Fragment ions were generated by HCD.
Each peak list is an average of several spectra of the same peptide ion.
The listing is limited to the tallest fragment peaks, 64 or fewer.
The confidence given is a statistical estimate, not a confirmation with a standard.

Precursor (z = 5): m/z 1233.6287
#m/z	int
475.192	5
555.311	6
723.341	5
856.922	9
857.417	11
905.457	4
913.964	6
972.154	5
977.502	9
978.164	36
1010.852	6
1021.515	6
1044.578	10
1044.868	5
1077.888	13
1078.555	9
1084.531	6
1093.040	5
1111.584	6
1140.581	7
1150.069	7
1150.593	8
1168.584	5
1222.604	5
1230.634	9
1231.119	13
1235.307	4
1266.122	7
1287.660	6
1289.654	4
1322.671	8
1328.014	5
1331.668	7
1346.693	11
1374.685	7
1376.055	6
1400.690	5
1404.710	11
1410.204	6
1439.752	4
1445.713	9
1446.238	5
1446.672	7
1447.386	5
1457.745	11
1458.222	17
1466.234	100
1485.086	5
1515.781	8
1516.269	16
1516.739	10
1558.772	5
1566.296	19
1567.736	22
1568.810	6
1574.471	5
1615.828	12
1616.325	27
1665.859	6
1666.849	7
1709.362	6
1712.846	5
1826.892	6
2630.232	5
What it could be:
* SWNSGALTSGVHTFPAVLQSSGLYSLSSVVTVPSSSLGTQTYIC[Carbamidomethyl]NVNHKPSNTKVDKR - good
Modified residues: carbamidomethylation on C44; Chemical formula: C269H428N76O88S; Calculated mass: 6163.1073 Da; Explained intensity: 59%; Order not fixed by the main ion series: S1-S4, G5-F14, P15-V17, L18-Q19, S20-G22, S25-L26, S28-V29, S35-L37, G38-K49, P50-R58
Annotated peaks: y26++ = 1466.234, y29++ isotope = 1616.325, y28++ = 1566.296, y26-NH3++ isotope = 1458.222, y27++ isotope = 1516.269, b24++ = 1231.119, y29++ = 1615.828, y26-NH3++ = 1457.745, b17++ isotope = 857.417, y9+ = 1044.578, b19++ = 977.502, y21++ = 1230.634, b17++ = 856.922, y18-H2O++ = 1078.555, y27++ = 1515.781, b26-NH3++ = 1322.671, b27++ = 1374.685, b23-H2O++ = 1140.581, b25-NH3++ = 1266.122, b33++ = 1665.859, b22-NH3++ = 1084.531, b34++ = 1709.362, y27+++ = 1010.852, b17+ = 1712.846, y32+++ = 1168.584, b22++ = 1093.040, b4+ = 475.192, b14++ = 723.341, b24-NH3++ = 1222.604, b31-H2O++ = 1558.772, y34+++ = 1235.307, y35+++ = 1289.654